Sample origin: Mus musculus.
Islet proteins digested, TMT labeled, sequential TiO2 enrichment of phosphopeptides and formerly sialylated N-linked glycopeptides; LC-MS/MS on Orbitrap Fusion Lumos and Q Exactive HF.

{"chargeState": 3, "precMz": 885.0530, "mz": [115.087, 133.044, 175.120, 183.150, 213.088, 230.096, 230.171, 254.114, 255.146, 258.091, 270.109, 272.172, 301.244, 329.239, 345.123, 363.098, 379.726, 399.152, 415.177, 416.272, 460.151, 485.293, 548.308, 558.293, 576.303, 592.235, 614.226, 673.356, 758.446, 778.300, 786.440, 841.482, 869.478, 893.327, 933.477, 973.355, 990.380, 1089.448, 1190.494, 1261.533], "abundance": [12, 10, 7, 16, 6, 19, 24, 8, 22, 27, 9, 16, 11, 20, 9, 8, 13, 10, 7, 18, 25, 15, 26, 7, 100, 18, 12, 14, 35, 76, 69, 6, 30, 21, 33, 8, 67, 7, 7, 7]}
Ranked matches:
#1 (+229.16)-VSC(+57.02)PIM(+15.99)PC(+57.02)SN(+0.98)ATVPDGEC(+57.02)C(+57.02)PR, probability 0.98
Elemental formula: C103[13C]4H174N29[15N]O38S5
Calculated monoisotopic mass: 2652.1313 Da
Precursor mass error: +2.2 ppm
Protein match: Thrombospondin-1 (Thbs1, P35441)
Protein positions: 351-371
Taxon: Mus musculus
Precursor neutral mass: 2652.137 Da
Order not fixed by the main ion series: P7-N10, G16-E17
Peak identities:
| m/z | ion |
|---|---|
| 133.044 | immonium C(cam) |
| 175.120 | y(1) |
| 213.088 | int PD |
| 230.096 | int C(+57.02)P-CO |
| 230.171 | whole tag |
| 255.146 | y(2)-NH3 |
| 258.091 | int C(+57.02)P |
| 270.109 | int PDG |
| 272.172 | y(2) |
| 301.244 | a(1) |
| 329.239 | b(1) |
| 345.123 | int SC(+57.02)P |
| 363.098 | int C(+57.02)SN(+0.98) |
| 399.152 | int PDGE |
| 415.177 | y(3)-NH3 |
| 416.272 | b(2) |
| 460.151 | int PC(+57.02)SN(+0.98) |
| 548.308 | a(3) |
| 558.293 | b(3)-H2O |
| 576.303 | b(3) |
| 592.235 | y(4) |
| 673.356 | b(4) |
| 758.446 | a(5) |
| 778.300 | y(6) |
| 786.440 | b(5) |
| 869.478 | b(6)-CH4SO |
| 893.327 | y(7) |
| 933.477 | b(6) |
| 973.355 | y(8)-NH3 |
| 990.380 | y(8) |
| 1089.448 | y(9) |
| 1190.494 | y(10) |
| 1261.533 | y(11) |